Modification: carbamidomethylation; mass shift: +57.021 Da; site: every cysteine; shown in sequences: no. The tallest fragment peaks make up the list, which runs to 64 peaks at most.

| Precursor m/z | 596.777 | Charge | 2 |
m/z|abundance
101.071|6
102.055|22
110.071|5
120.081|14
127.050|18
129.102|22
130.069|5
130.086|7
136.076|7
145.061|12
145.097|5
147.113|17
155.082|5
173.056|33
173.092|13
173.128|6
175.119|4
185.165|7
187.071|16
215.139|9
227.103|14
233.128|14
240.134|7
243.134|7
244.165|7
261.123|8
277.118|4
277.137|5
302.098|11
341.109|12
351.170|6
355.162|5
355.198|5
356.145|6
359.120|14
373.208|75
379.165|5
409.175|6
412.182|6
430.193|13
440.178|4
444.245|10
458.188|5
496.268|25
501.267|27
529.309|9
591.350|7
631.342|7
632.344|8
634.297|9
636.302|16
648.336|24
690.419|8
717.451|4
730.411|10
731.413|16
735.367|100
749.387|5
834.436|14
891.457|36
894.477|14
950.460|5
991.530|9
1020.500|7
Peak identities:
m/z 147.113: y1
m/z 373.208: y3
m/z 444.245: y4
m/z 501.267: y5
m/z 648.336: y6
m/z 735.367: y7
m/z 834.436: y8
m/z 891.457: y9
m/z 1020.500: y10
m/z 173.056: b2
m/z 302.098: b3
m/z 359.120: b4
m/z 458.188: b5
m/z 129.102: y1-H2O
m/z 130.086: y1-NH3
m/z 355.198: y3-H2O
m/z 341.109: b4-H2O
m/z 440.178: b5-H2O
m/z 145.061: a2
m/z 430.193: a5
m/z 187.071: int(EG)
m/z 227.103: int(PE)
m/z 355.162: int(GAPE)
m/z 102.055: imm E
m/z 120.081: imm F
Best hit: GDEGVSFGAPEK
Confidence: 99%
Other possibilities: -
Bonds covered: 9 of 11; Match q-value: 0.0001; Observed mass: 1191.539 Da

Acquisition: The digestion used trypsin. Acquisition: HCD on Orbitrap Exploris 480.